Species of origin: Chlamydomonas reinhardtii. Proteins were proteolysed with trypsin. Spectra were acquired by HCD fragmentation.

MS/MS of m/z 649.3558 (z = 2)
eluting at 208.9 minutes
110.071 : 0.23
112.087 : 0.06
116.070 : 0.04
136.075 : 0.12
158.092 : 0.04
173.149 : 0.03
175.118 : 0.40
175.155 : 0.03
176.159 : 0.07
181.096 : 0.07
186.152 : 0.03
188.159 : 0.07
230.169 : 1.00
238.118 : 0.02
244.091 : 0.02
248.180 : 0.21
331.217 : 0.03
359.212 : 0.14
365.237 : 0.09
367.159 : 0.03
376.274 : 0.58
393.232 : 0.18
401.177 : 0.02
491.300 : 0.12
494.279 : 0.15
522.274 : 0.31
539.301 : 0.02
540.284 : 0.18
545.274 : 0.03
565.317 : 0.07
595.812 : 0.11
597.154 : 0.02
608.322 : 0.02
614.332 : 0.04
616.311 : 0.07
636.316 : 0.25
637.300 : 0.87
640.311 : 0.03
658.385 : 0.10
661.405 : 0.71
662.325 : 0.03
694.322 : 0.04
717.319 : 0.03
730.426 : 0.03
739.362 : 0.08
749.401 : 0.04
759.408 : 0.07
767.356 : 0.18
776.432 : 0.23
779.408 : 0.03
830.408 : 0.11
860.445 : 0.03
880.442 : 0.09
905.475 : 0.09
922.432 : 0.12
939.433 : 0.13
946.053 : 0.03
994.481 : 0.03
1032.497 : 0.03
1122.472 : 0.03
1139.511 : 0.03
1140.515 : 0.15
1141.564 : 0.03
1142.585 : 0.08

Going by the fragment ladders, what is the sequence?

The precursor's neutral mass is 1296.697 Da, given m/z 649.3558 and charge 2+.

y series, reading in from the C-terminus, initial value water plus a proton (19.018):
y1 376.274: +357.256 = K(+229.16)
y2 491.300: +115.026 = D
y4 661.405: +170.105 = perhaps A + V, or G + L/I (order unknown)
y5 776.432: +115.027 = a mass that would fit D
y6 905.475: +129.043 = E
Intact peptide (MH+) less the final y ion: 392.23 = Y with the terminal +229.16

We read the b series from the N-terminus, starting from a proton (1.007):
b1 393.232: +392.225 = Y with the terminal +229.16
b2 522.274: +129.042 = E
b3 637.300: +115.026 = a mass that would fit D
b4 694.322: +57.022 = G
b6 922.432: +228.110 = perhaps D + L/I, or E + V, or M + P (order unknown)
Final b -> MH+ less water: 357.26 = K(+229.16)

b 694.322 plus y 491.300 differs from the neutral mass plus two protons by 113.09 = L/I

Putting the steps together: (tmt)-YE[115.026 Da]GLDK(tmt). This is not a full sequence. L stands for leucine or isoleucine, which have the same mass.

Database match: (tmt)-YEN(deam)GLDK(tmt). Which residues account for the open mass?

115.026: N(deam), 115.027 by calculation
The peptide's calculated mass is 1296.697 Da.

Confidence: 99%
Fragment annotation: y1 at 376.274; y2 at 491.300; y4 at 661.405; y5 at 776.432; y6 at 905.475; b1 at 393.232; b2 at 522.274; b3 at 637.300; b4 at 694.322; b6 at 922.432; y5-NH3 at 759.408; a1 at 365.237; a2 at 494.279; imm. Y at 136.075; whole tag at 230.169